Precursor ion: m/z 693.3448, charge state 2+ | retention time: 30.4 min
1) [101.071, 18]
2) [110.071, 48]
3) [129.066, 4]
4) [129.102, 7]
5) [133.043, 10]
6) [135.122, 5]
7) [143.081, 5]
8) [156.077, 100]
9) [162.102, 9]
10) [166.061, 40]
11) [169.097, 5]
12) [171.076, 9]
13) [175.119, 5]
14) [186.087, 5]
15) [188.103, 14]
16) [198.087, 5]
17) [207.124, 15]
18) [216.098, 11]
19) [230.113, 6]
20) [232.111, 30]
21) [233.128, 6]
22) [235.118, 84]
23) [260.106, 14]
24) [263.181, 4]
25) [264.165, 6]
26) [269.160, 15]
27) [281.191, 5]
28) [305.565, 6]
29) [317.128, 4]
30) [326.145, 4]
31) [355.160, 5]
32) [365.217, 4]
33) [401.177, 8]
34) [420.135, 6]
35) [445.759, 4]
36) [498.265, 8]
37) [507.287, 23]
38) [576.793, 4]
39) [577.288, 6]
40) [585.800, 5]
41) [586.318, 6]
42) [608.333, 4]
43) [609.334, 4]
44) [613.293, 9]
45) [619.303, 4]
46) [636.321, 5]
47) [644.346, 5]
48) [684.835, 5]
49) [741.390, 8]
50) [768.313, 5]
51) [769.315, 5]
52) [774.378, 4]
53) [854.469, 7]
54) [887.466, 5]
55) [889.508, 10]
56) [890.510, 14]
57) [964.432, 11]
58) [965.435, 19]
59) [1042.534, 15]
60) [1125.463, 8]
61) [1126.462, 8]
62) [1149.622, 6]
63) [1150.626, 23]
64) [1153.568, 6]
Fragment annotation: y1 +H at 156.077 | y2 +L at 269.160 | y4 +TQ at 498.265 | y5 +D at 613.293 | y6 +K at 741.390 | y7 +L at 854.469 | y9 +GM at 1042.534 | y10^2 +Q at 585.800 | y11^2 +T at 636.321 | b2 +NT at 216.098 | b4 +QG at 401.177 | y10-NH3 at 1153.568 | y10-H2O^2 at 576.793 | y10-NH3^2 at 577.288 | b2-H2O at 198.087 | b3-H2O at 326.145 | a2 at 188.103 | precursor-NH3^2 at 684.835 | QGM internal at 317.128 | imm. Q at 101.071 | imm. H at 110.071
Sequences that fit:
1) NTQGMLKDTQLH, probability 0.99
Elemental formula: C57H96N18O20S
Matched intensity: 40%
Backbone bonds with an ion: 10 of 11
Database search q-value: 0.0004
Observed mass: 1384.675 Da
Cleavage: one end was not made by the enzyme
Stretches of unproven order: T9-Q10

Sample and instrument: The biological material was derived from Mus musculus. The protease here was trypsin. The experiment used HCD for fragmentation.